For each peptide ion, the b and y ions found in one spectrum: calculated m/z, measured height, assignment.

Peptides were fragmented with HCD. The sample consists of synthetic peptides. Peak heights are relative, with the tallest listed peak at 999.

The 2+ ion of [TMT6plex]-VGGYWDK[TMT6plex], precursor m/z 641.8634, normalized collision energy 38
(329.2386, 420) (b1)
(376.2757, 999) (y1)
(386.2601, 140) (b2)
(443.2816, 170) (b3)
(491.3027, 190) (y2)
(606.3448, 210) (b4)
(677.3820, 170) (y3)
(792.4242, 70) (b5)
(840.4453, 50) (y4)
(897.4668, 60) (y5)
(907.4511, 320) (b6)
(954.4882, 300) (y6)

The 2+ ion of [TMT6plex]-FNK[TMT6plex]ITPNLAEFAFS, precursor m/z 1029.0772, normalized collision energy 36
(253.1183, 70) (y2)
(377.2386, 30) (b1)
(491.2816, 20) (b2)
(637.3871, 470) (b7^2+)
(693.9291, 480) (b8^2+)
(729.4477, 569) (b9^2+)
(793.9689, 999) (b10^2+)
(848.5394, 70) (b3)
(867.5032, 250) (b11^2+)
(903.0217, 90) (b12^2+)
(961.6235, 80) (b4)
(1062.6711, 120) (b5)
(1273.7668, 20) (b7)
(1386.8510, 20) (b8)
(1457.8881, 10) (b9)
(1586.9307, 10) (b10)

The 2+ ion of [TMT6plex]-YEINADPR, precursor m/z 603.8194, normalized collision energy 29
(175.1190, 30) (y1)
(272.1717, 999) (y2)
(393.2336, 10) (b1)
(522.2761, 20) (b2)
(635.3602, 20) (b3)
(935.4672, 829) (b6)

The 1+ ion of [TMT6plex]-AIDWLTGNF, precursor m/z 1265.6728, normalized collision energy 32
(301.2073, 160) (b1)
(414.2914, 140) (b2)
(529.3184, 999) (b3)
(715.3976, 509) (b4)
(828.4817, 450) (b5)
(929.5294, 170) (b6)
(986.5508, 90) (b7)
(1100.5938, 120) (b8)

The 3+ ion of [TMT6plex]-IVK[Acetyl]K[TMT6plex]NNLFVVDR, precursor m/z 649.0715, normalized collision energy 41
(175.1190, 999) (y1)
(290.1459, 80) (y2)
(306.7177, 10) (b3^2+)
(343.2543, 380) (b1)
(389.2143, 80) (y3)
(442.3227, 150) (b2)
(485.3467, 90) (b4^2+)
(488.2827, 80) (y4)
(542.3682, 100) (b5^2+)
(599.3896, 519) (b6^2+)
(612.4282, 120) (b3)
(635.3511, 120) (y5)
(655.9316, 300) (b7^2+)
(667.3931, 50) (y9^2+)
(729.4659, 220) (b8^2+)
(748.4352, 80) (y6)
(752.4459, 70) (y10^2+)
(779.0001, 70) (b9^2+)
(801.9801, 120) (y11^2+)
(862.4781, 50) (y7)
(886.0477, 70) (b11^2+)
(976.5211, 90) (y8)
(1333.7789, 20) (y9)
(1503.8845, 10) (y10)

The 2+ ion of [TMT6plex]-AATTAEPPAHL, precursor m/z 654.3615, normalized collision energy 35
(269.1608, 450) (y2)
(301.2073, 70) (b1)
(340.1979, 20) (y3)
(372.2444, 70) (b2)
(437.2507, 110) (y4)
(473.2921, 80) (b3)
(534.3035, 470) (y5)
(574.3398, 160) (b4)
(588.8141, 50) (b10^2+)
(645.3769, 310) (b5)
(774.4195, 999) (b6)
(871.4723, 80) (b7)
(1039.5621, 130) (b9)

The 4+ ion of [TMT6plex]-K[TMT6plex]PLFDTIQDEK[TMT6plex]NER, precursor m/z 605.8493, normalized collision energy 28
(175.1190, 340) (y1)
(294.2177, 999) (b1^2+)
(342.7441, 30) (b2^2+)
(388.2348, 130) (y4^2+)
(399.2861, 170) (b3^2+)
(452.7561, 899) (y5^2+)
(472.8203, 100) (b4^2+)
(510.2696, 30) (y6^2+)
(530.3338, 579) (b5^2+)
(574.2989, 40) (y7^2+)
(580.8576, 200) (b6^2+)
(587.4281, 160) (b1)
(611.9896, 170) (y13^3+)
(630.8409, 30) (y8^2+)
(637.3997, 140) (b7^2+)
(668.3975, 40) (b11^3+)
(681.3647, 370) (y9^2+)
(701.4290, 90) (b8^2+)
(706.4119, 70) (b12^3+)
(738.8782, 80) (y10^2+)
(749.4260, 320) (b13^3+)
(758.9424, 549) (b9^2+)
(812.4124, 120) (y11^2+)
(823.4637, 50) (b10^2+)
(868.9545, 40) (y12^2+)
(917.4808, 410) (y13^2+)

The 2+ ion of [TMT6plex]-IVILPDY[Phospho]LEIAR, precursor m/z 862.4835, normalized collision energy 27
(175.1190, 270) (y1)
(246.1561, 150) (y2)
(343.2543, 799) (b1)
(359.2401, 180) (y3)
(442.3227, 649) (b2)
(555.4067, 999) (b3)
(668.4908, 969) (b4)
(844.3964, 310) (y6)
(880.5705, 260) (b6)
(1056.4762, 859) (y8)
(1169.5602, 699) (y9)
(1282.6443, 370) (y10)
(1365.7268, 110) (b9)
(1381.7126, 529) (y11)
(1478.8109, 100) (b10)
(1549.8480, 90) (b11)

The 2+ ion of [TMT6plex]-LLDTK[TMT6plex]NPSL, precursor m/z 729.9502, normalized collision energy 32
(219.1339, 20) (y2)
(316.1867, 130) (y3)
(343.2543, 460) (b1)
(430.2296, 50) (y4)
(456.3383, 240) (b2)
(515.3391, 300) (b5^2+)
(571.3653, 759) (b3)
(572.3605, 999) (b6^2+)
(620.8869, 100) (b7^2+)
(664.4030, 470) (b8^2+)
(672.4130, 90) (b4)
(787.4875, 70) (y5)
(888.5352, 539) (y6)
(1003.5621, 190) (y7)
(1029.6709, 40) (b5)
(1116.6462, 270) (y8)
(1143.7137, 90) (b6)

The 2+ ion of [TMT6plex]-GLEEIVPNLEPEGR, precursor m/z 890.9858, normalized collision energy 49
(175.1190, 230) (y1)
(232.1404, 410) (y2)
(287.1917, 430) (b1)
(361.1830, 20) (y3)
(400.2757, 230) (b2)
(458.2358, 450) (y4)
(529.3184, 450) (b3)
(587.2784, 20) (y5)
(658.3609, 999) (b4)
(700.3624, 30) (y6)
(771.4450, 320) (b5)
(870.5134, 120) (b6)
(911.4581, 130) (y8)
(1010.5266, 20) (y9)
(1081.6091, 20) (b8)
(1123.6106, 20) (y10)
(1381.6958, 20) (y12)

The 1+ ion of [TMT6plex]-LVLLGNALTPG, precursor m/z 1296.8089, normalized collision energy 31
(173.0921, 40) (y2)
(274.1397, 30) (y3)
(343.2543, 460) (b1)
(442.3227, 829) (b2)
(555.4067, 999) (b3)
(668.4908, 619) (b4)
(725.5123, 240) (b5)
(839.5552, 360) (b6)
(910.5923, 460) (b7)
(1023.6764, 240) (b8)
(1124.7241, 130) (b9)

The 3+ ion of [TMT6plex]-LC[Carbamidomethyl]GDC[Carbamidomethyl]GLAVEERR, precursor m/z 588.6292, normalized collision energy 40
(166.1137, 539) (y2^2+)
(175.1190, 999) (y1)
(230.6350, 270) (y3^2+)
(295.1562, 30) (y4^2+)
(331.2201, 170) (y2)
(343.2543, 300) (b1)
(344.6905, 70) (y5^2+)
(380.2090, 130) (y6^2+)
(436.7511, 60) (y7^2+)
(460.2627, 100) (y3)
(465.2618, 90) (y8^2+)
(503.2849, 410) (b2)
(545.2771, 619) (y9^2+)
(560.3064, 220) (b3)
(589.3052, 310) (y4)
(631.3013, 40) (y11^2+)
(675.3333, 909) (b4)
(688.3737, 100) (y5)
(711.3167, 130) (y12^2+)
(759.4108, 180) (y6)
(795.3843, 60) (b12^2+)
(835.3640, 220) (b5)
(892.3854, 949) (b6)
(929.5163, 50) (y8)
(1005.4695, 210) (b7)
(1076.5066, 180) (b8)
(1089.5470, 40) (y9)
(1175.5751, 40) (b9)

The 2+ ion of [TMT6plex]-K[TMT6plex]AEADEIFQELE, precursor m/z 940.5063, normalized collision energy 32
(148.0604, 90) (y1)
(261.1445, 100) (y2)
(390.1871, 20) (y3)
(518.2457, 70) (y4)
(551.8109, 779) (b6^2+)
(587.4281, 70) (b1)
(608.3529, 869) (b7^2+)
(658.4652, 30) (b2)
(665.3141, 20) (y5)
(681.8871, 709) (b8^2+)
(745.9164, 839) (b9^2+)
(787.5078, 50) (b3)
(810.4377, 999) (b10^2+)
(866.9797, 110) (b11^2+)
(973.5718, 110) (b5)
(1102.6145, 170) (b6)
(1215.6985, 180) (b7)
(1362.7670, 100) (b8)
(1490.8256, 20) (b9)
(1619.8682, 10) (b10)

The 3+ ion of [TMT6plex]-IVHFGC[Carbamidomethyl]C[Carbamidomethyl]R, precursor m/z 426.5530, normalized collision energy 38
(175.1190, 180) (y1)
(290.1944, 80) (b3^2+)
(335.1496, 60) (y2)
(343.2543, 749) (b1)
(392.2394, 20) (b5^2+)
(418.6682, 40) (y6^2+)
(442.3227, 999) (b2)
(495.1802, 80) (y3)
(552.2017, 500) (y4)
(579.3816, 130) (b3)
(699.2701, 330) (y5)
(836.3290, 20) (y6)